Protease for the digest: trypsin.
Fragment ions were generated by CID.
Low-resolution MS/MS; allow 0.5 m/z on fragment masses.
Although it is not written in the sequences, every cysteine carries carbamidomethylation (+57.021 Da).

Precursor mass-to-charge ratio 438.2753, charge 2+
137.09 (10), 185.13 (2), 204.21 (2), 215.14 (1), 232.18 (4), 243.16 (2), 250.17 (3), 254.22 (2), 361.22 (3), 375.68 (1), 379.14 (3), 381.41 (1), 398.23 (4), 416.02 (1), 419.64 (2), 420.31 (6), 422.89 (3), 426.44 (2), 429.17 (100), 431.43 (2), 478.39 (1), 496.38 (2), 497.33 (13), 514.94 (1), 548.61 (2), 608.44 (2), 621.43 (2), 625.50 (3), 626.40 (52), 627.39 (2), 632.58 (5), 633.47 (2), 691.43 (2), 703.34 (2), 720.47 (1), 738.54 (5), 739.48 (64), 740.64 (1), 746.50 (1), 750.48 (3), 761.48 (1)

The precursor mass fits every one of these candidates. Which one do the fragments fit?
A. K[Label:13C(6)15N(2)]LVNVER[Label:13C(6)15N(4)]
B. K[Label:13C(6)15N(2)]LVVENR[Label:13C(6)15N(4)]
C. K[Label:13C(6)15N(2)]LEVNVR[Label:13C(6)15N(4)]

Which one? C, K[Label:13C(6)15N(2)]LEVNVR[Label:13C(6)15N(4)]. Matched b and y ions: 6 for A, 5 for B and 9 for C.

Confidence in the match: 0.99
Fragment ions:
p-H2O++	429.17
y6	739.48
y5	626.40
y4	497.33
b2-H2O	232.18
y3	398.23
b3	379.14
b3-H2O	361.22
b2	250.17
y5 M+1	627.39
y6 M+1	740.64